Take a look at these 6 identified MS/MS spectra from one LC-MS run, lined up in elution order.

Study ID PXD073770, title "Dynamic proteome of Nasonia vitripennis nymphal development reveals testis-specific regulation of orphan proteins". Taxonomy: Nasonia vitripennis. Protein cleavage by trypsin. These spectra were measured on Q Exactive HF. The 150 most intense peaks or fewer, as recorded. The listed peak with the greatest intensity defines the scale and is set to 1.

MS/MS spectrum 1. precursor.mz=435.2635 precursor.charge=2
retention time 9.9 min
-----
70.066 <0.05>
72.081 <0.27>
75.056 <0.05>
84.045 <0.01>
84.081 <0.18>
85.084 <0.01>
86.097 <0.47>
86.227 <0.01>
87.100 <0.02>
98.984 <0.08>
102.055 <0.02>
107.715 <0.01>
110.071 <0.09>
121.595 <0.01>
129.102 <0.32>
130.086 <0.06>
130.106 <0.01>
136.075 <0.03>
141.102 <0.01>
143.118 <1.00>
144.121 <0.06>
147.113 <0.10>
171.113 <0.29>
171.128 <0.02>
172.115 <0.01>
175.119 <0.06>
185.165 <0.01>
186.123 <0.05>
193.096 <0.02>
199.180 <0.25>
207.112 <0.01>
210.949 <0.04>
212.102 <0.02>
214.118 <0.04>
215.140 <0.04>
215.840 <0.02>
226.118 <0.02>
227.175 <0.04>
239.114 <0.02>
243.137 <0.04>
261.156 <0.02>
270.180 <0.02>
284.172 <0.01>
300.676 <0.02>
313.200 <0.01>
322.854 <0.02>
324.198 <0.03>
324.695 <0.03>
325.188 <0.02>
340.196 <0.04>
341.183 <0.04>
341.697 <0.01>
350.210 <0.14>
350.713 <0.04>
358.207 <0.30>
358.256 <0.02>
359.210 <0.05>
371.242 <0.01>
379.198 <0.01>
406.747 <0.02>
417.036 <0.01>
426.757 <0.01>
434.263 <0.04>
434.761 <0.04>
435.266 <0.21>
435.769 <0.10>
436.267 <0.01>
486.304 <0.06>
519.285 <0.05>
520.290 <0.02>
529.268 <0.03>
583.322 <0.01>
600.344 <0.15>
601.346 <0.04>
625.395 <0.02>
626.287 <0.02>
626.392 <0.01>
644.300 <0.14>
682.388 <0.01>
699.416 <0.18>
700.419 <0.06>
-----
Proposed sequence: GIVNKPNK
Confidence: 99%
Mods: none
Observed mass: 868.512 Da
Assigned peaks: 143.118 a2 | 86.097 imm L/I | 129.102 y1-H2O | 358.207 y3 | 171.113 b2 | 72.081 imm V | 84.081 imm K-NH3 | 699.416 y6 | 600.344 y5 | 350.210 y6 2+ | 147.113 y1 | 700.419 y6 M+1 | 486.304 y4 | 130.086 y1-NH3 | 144.121 a2 M+1 | 359.210 y3 M+1 | 70.066 imm P | 186.123 VN-CO internal | 601.346 y5 M+1 | 214.118 VN internal | 350.713 y6 2+ M+1 | 341.183 y3-NH3 | 340.196 y3-H2O | 300.676 y5 2+ | 87.100 imm L/I M+1 | 212.102 PN internal | 270.180 b3 | 261.156 y2 | 406.747 y7 2+ | 682.388 y6-NH3 | 172.115 b2 M+1 | 341.697 y6-NH3 2+ | 583.322 y5-NH3 | 130.106 y1-H2O M+1 | 85.084 imm K-NH3 M+1

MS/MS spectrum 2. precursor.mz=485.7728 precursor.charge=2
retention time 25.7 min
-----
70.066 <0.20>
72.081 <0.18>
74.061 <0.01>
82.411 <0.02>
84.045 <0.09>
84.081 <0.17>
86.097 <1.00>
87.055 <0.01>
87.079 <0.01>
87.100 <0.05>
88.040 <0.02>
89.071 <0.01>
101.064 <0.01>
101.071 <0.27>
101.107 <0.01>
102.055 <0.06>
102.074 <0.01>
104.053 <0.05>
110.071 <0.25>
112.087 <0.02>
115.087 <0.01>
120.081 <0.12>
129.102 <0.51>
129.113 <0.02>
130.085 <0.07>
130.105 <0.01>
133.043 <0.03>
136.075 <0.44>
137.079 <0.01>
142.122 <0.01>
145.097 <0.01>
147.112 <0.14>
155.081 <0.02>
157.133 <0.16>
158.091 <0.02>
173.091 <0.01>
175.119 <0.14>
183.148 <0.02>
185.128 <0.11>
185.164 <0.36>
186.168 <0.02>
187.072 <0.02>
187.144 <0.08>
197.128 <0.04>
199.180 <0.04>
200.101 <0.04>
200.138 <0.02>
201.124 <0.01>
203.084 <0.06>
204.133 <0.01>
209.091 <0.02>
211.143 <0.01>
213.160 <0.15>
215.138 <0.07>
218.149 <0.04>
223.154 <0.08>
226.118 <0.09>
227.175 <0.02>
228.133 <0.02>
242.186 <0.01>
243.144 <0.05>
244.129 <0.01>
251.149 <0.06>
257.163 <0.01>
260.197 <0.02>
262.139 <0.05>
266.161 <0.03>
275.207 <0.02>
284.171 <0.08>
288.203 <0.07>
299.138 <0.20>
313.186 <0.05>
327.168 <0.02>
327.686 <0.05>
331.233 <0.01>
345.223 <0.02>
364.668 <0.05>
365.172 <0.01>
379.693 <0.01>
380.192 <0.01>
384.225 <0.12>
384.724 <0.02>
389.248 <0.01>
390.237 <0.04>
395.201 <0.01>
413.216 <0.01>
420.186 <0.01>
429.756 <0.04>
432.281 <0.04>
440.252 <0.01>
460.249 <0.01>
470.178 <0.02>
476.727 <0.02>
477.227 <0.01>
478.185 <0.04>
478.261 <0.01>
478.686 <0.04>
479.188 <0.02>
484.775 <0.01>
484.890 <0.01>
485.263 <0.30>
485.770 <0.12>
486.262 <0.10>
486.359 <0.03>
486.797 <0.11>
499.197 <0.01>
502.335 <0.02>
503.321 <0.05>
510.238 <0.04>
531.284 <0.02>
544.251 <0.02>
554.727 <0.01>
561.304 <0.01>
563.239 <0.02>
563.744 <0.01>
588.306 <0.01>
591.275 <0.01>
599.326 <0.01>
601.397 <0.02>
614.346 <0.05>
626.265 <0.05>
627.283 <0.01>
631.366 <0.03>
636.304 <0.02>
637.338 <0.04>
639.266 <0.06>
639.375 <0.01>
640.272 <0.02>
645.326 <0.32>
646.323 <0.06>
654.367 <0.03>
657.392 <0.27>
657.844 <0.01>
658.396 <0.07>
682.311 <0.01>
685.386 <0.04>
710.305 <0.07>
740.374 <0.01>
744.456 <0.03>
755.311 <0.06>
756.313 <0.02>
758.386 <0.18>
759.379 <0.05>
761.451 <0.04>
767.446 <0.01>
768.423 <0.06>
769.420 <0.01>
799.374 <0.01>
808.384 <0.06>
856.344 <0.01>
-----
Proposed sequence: VIITMEHK
Confidence: 90%
Mods: none
Observed mass: 969.531 Da
Assigned peaks: 86.097 imm L/I | 129.102 y1-H2O | 185.164 a2 | 110.071 imm H | 758.386 y6 | 72.081 imm V | 84.081 imm K-NH3 | 213.160 b2 | 147.112 y1 | 485.770 precursor 2+ | 84.045 imm E-H2O | 284.171 y2 | 130.085 y1-NH3 | 102.055 imm E | 104.053 imm M | 87.100 imm L/I M+1 | 266.161 y2-H2O | 544.251 y4 | 186.168 a2 M+1 | 395.201 y3-H2O | 413.216 y3 | 101.107 imm K | 74.061 imm T | 379.693 y6 2+ | 740.374 y6-H2O | 130.105 y1-H2O M+1 | 499.197 TMEH internal | 380.192 y6 2+ M+1
Probable second peptide in the scan: YYGQDAVR/2 at m/z 486.23, with 175.119 y1 | 345.223 y3 | 460.249 y4 | 588.306 y5 | 645.326 y6

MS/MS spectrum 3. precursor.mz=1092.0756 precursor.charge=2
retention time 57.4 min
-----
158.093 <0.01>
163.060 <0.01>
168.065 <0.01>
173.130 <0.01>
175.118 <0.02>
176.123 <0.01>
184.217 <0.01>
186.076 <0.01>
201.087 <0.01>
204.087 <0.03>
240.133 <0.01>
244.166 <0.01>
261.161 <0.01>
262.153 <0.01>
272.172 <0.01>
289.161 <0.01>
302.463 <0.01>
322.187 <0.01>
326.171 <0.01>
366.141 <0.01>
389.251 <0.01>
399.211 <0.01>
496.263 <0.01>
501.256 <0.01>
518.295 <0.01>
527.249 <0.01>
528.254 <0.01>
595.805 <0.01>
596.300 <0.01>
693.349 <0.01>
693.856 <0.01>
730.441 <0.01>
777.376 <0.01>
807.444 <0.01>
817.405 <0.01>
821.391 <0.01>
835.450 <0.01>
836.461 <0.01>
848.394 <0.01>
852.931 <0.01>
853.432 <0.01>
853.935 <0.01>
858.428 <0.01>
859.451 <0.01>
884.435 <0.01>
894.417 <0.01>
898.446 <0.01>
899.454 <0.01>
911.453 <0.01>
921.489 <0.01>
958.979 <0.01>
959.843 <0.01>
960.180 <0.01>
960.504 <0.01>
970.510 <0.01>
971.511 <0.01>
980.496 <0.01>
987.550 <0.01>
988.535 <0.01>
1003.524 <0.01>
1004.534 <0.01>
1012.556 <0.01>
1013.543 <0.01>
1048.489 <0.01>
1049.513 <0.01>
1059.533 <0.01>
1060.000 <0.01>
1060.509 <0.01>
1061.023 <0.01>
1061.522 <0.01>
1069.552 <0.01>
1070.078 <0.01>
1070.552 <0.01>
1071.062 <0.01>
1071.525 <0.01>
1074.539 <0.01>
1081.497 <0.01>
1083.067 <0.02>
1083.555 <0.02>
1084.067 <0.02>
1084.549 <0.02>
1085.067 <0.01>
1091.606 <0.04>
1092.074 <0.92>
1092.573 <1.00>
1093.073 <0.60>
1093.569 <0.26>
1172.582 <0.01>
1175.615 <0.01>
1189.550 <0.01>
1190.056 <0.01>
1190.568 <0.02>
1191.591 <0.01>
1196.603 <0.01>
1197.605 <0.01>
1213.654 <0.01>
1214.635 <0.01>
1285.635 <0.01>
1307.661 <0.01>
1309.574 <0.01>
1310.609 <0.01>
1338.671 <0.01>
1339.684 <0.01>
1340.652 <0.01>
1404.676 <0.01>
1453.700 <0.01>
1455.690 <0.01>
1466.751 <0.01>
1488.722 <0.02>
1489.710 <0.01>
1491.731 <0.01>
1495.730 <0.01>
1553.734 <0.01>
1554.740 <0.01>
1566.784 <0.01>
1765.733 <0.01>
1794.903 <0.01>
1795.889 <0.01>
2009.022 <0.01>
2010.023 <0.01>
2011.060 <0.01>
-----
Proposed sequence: SSVAQQVNRPEQEIVETLR
Confidence: 90%
Mods: none
Observed mass: 2182.137 Da
Assigned peaks: 1092.573 precursor 2+ M+1 | 1092.074 precursor 2+ | 1093.073 precursor 2+ M+2 | 1093.569 precursor 2+ M+3 | 175.118 y1 | 1083.555 precursor-NH3 2+ | 1083.067 precursor-H2O 2+ | 389.251 y3 | 970.510 b9 | 1213.654 y10 | 987.550 y8 | 1196.603 b11 | 2009.022 b18 | 1794.903 b16 | 1197.605 b11 M+1 | 1453.700 b13 | 730.441 y6 | 2010.023 b18 M+1 | 971.511 b9 M+1 | 1466.751 y12-NH3 | 518.295 y4 | 1566.784 b14 | 158.093 y1-NH3 | 176.123 y1 M+1

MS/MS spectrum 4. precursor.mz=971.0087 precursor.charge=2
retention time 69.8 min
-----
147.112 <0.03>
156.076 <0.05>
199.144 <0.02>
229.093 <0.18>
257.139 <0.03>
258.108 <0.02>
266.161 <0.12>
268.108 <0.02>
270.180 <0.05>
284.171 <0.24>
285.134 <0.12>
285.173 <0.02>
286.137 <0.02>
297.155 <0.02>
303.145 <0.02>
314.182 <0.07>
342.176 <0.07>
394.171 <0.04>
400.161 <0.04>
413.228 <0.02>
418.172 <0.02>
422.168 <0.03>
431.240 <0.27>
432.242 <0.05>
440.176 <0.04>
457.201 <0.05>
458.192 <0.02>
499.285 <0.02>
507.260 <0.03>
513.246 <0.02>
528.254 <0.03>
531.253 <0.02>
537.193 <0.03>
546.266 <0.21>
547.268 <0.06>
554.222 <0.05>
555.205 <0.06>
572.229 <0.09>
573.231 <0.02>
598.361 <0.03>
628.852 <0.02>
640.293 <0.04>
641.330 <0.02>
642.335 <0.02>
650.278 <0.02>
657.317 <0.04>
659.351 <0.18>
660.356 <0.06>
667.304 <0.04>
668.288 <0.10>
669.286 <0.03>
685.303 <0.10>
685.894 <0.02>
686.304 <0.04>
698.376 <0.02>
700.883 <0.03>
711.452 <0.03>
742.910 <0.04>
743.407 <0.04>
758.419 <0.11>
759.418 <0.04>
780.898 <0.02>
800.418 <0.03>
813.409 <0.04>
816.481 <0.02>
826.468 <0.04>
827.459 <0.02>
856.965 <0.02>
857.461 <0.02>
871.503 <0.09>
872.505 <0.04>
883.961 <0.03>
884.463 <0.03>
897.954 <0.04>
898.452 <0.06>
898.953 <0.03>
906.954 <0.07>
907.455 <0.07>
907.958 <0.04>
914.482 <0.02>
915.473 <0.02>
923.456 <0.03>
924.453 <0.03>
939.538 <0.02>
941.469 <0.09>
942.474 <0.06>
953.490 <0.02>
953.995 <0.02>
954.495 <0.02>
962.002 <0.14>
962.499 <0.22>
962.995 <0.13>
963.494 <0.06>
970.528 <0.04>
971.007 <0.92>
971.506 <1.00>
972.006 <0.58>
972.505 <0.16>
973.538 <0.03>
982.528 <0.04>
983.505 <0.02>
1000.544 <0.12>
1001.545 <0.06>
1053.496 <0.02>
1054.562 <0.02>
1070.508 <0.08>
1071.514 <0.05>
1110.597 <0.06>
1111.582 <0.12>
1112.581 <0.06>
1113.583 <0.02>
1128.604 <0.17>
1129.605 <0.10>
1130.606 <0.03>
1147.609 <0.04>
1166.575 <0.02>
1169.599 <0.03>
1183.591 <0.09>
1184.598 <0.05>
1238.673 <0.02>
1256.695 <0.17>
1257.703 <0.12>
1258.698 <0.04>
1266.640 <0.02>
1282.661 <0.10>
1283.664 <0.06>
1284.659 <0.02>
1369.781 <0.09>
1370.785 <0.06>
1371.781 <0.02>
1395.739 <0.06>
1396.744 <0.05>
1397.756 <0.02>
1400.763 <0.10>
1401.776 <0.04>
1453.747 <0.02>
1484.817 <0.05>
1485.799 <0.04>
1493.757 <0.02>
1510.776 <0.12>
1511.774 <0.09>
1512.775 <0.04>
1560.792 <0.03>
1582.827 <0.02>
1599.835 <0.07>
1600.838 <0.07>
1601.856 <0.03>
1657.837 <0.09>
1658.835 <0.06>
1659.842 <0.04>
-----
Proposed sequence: GGNLDDLKQELVIDFHK
Confidence: 99%
Mods: none
Observed mass: 1940.003 Da
Assigned peaks: 971.506 precursor 2+ M+1 | 971.007 precursor 2+ | 972.006 precursor 2+ M+2 | 431.240 y3 | 284.171 y2 | 962.499 precursor-NH3 2+ | 546.266 y4 | 229.093 b3 | 659.351 y5 | 1256.695 y10 | 1128.604 y9 | 972.505 precursor 2+ M+3 | 962.002 precursor-H2O 2+ | 962.995 precursor-NH3 2+ M+1 | 1111.582 y9-NH3 | 1000.544 y8 | 1257.703 y10 M+1 | 266.161 y2-H2O | 285.134 FH internal | 1510.776 b14 | 758.419 y6 | 1282.661 b12 | 1129.605 y9 M+1 | 668.288 b7-NH3 | 572.229 b6 | 1183.591 b11 | 941.469 b9 | 1511.774 b14 M+1 | 1657.837 b15 | 1369.781 y11 | 871.503 y7 | 1070.508 b10 | 314.182 a4 | 1600.838 y13 M+1 | 342.176 b4 | 1599.835 y13 | 1370.785 y11 M+1 | 898.452 b16 2+ M+1 | 1283.664 b12 M+1 | 547.268 y4 M+1 | 1395.739 b13 | 1658.835 b15 M+1 | 1001.545 y8 M+1 | 1112.581 y9-NH3 M+1 | 1110.597 y9-H2O | 555.205 b6-NH3 | 660.356 y5 M+1 | 942.474 b9 M+1 | 963.494 precursor-NH3 2+ M+2 | 432.242 y3 M+1 | 1184.598 b11 M+1 | 554.222 b6-H2O | 1484.817 y12 | 457.201 b5 | 1071.514 b10 M+1 | 1396.744 b13 M+1 | 759.418 y6 M+1 | 440.176 b5-NH3 | 742.910 y12 2+ | 897.954 b16 2+ | 743.407 y12 2+ M+1 | 872.505 y7 M+1 | 982.528 y8-H2O | 667.304 b7-H2O | 1258.698 y10 M+2 | 400.161 DFH internal | 1659.842 b15 M+2 | 1512.775 b14 M+2 | 813.409 b8 | 528.254 y4-H2O | 923.456 b9-H2O | 898.953 b16 2+ M+2 | 147.112 y1 | 1130.606 y9 M+2 | 257.139 FH-CO internal | 669.286 b7-NH3 M+1 | 924.453 b9-H2O M+1 | 800.418 y13 2+ | 285.173 y2 M+1 | 857.461 y14 2+ M+1 | 856.965 y14 2+ | 413.228 y3-H2O | 1371.781 y11 M+2 | 513.246 IDFH internal | 698.376 b13 2+ | 258.108 QE internal | 286.137 FH internal M+1 | 1166.575 b11-NH3 | 1493.757 b14-NH3 | 1397.756 b13 M+2 | 628.852 y10 2+ | 1113.583 y9-NH3 M+2 | 499.285 LKQE internal | 1284.659 b12 M+2 | 573.231 b6 M+1

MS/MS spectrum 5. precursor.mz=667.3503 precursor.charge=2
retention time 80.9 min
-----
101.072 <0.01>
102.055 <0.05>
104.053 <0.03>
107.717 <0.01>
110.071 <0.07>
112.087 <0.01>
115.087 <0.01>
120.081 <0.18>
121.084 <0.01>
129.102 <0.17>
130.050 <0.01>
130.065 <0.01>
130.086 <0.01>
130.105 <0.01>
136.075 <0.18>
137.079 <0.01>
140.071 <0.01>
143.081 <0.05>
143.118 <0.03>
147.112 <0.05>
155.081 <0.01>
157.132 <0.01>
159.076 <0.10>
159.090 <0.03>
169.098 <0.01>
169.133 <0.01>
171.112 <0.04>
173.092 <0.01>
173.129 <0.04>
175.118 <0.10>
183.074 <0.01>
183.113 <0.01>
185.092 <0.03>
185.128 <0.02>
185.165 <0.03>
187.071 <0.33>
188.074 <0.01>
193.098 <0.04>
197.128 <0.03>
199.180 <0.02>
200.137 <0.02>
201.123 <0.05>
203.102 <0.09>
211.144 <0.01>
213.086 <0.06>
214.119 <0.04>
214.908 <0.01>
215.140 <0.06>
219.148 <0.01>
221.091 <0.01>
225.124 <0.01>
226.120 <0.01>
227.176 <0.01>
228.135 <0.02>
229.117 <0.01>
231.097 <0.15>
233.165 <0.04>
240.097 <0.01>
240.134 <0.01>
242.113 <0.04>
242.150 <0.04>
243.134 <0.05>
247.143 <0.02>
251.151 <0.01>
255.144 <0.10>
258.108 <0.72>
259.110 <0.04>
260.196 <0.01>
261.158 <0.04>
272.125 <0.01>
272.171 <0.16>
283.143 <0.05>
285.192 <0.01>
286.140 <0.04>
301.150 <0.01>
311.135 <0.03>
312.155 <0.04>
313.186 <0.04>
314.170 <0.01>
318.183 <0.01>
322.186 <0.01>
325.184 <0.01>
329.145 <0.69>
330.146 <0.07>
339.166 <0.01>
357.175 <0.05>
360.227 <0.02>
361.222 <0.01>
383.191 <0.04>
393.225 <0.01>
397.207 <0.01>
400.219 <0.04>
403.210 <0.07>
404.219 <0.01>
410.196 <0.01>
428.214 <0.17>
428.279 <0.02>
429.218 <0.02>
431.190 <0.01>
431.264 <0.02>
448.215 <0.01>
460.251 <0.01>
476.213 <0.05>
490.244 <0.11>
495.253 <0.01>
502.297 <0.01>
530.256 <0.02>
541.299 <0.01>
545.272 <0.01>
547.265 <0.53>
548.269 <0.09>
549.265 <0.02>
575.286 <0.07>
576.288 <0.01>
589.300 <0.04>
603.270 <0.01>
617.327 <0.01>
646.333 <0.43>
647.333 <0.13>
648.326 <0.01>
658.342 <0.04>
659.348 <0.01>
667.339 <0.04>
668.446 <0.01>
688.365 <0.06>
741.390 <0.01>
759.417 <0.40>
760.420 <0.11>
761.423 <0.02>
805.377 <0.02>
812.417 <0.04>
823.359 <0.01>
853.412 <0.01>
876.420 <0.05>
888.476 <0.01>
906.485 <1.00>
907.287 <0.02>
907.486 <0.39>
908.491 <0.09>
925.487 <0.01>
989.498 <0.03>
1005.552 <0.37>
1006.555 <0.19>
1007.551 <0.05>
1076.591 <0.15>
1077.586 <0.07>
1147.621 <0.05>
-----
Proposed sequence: DAAAVFLVGSMPR
Confidence: 99%
Mods: none
Observed mass: 1332.686 Da
Assigned peaks: 906.485 y8 | 258.108 b3 | 329.145 b4 | 547.265 y5 | 646.333 y6 | 759.417 y7 | 907.486 y8 M+1 | 1005.552 y9 | 187.071 b2 | 1006.555 y9 M+1 | 120.081 imm F | 428.214 b5 | 272.171 y2 | 1076.591 y10 | 647.333 y6 M+1 | 760.420 y7 M+1 | 490.244 y4 | 159.076 a2 | 255.144 y2-NH3 | 175.118 y1 | 548.269 y5 M+1 | 908.491 y8 M+2 | 330.146 b4 M+1 | 575.286 b6 | 1077.586 y10 M+1 | 403.210 y3 | 688.365 b7 | 1007.551 y9 M+2 | 143.081 AA internal | 1147.621 y11 | 214.119 AAA internal | 313.186 AAAV internal | 259.110 b3 M+1 | 242.150 AAV internal | 233.165 FL-CO internal | 400.219 a5 | 171.112 AV internal | 261.158 FL internal | 658.342 precursor-H2O 2+ | 143.118 AV-CO internal | 104.053 imm M | 311.135 b4-H2O | 247.143 VF internal | 431.264 AVFL internal | 429.218 b5 M+1 | 761.423 y7 M+2 | 360.227 VFL internal | 115.087 AA-CO internal | 121.084 imm F M+1 | 888.476 y8-H2O | 576.288 b6 M+1 | 112.087 imm R-NH3 | 301.150 a4 | 240.097 b3-H2O | 188.074 b2 M+1 | 318.183 AVF internal | 219.148 VF-CO internal

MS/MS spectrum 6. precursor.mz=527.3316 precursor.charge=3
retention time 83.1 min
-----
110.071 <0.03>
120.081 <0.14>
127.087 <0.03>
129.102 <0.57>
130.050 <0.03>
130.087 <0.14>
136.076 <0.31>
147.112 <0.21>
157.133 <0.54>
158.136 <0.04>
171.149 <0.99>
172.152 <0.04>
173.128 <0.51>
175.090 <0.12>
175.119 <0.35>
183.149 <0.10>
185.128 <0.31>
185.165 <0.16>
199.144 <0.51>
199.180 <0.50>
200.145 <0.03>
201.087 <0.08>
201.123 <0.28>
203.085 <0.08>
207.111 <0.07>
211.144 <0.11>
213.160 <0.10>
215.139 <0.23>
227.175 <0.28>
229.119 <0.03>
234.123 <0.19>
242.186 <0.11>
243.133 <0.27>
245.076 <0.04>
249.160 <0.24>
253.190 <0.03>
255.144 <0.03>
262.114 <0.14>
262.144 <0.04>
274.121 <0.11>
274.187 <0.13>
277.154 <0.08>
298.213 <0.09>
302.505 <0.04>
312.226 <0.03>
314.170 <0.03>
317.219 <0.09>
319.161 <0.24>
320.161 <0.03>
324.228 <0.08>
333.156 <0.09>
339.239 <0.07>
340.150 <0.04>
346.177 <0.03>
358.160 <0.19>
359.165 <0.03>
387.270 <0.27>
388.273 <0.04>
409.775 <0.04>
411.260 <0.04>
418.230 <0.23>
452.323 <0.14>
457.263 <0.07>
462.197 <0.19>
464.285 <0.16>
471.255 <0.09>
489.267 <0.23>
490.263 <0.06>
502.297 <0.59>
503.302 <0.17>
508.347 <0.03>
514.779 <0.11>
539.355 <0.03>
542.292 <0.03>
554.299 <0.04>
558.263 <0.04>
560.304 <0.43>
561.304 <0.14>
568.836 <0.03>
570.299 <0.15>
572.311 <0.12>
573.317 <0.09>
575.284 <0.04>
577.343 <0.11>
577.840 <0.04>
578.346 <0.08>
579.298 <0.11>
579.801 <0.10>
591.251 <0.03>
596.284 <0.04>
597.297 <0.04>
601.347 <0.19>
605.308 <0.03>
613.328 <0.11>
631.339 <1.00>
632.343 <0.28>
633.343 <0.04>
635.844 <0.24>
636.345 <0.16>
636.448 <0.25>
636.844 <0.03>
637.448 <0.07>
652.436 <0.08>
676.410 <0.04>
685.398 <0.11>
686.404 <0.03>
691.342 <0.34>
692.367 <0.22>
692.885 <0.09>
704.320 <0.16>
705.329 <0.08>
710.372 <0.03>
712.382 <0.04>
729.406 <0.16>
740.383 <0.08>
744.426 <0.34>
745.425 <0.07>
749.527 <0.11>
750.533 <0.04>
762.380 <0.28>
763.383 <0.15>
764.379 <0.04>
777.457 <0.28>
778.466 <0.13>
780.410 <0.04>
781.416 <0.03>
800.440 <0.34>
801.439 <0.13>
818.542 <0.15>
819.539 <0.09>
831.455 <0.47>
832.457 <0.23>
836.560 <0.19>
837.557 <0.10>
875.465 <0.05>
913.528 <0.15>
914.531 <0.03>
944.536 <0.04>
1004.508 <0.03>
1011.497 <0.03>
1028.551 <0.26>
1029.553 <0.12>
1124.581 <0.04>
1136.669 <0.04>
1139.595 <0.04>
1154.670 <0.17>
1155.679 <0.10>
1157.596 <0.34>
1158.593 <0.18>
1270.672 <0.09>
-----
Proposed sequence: ALLKPLLSLEDLVR
Confidence: 99%
Mods: none
Observed mass: 1578.973 Da
Assigned peaks: 631.339 y5 | 502.297 y4 | 157.133 a2 | 831.455 y7 | 175.119 y1 | 744.426 y6 | 185.128 b2 | 632.343 y5 M+1 | 387.270 y3 | 636.448 b6 | 832.457 y7 M+1 | 358.160 LED internal | 836.560 b8 | 503.302 y4 M+1 | 1154.670 y10 | 818.542 b8-H2O | 452.323 LLKP internal | 274.187 y2 | 613.328 y5-H2O | 749.527 b7 | 1155.679 y10 M+1 | 837.557 b8 M+1 | 819.539 b8-H2O M+1 | 298.213 b3 | 324.228 PLL internal | 339.239 LKP internal | 637.448 b6 M+1 | 745.425 y6 M+1 | 388.273 y3 M+1 | 944.536 y8 | 750.533 b7 M+1 | 158.136 a2 M+1 | 411.260 PLLS internal | 1136.669 y10-H2O | 633.343 y5 M+2 | 409.775 b8-H2O 2+ | 340.150 LED-H2O internal | 568.836 y10-H2O 2+ | 359.165 LED internal M+1
Probable second peptide in the scan: NFAEIEIAMAAVGDK/3 at m/z 526.93, with 147.112 y1 | 319.161 y3 | 333.156 b3 | 418.230 y4 | 462.197 b4 | 489.267 y5 | 560.304 y6 | 575.284 b5 | 691.342 y7 | 704.320 b6 | 762.380 y8 | 875.465 y9 | 1004.508 y10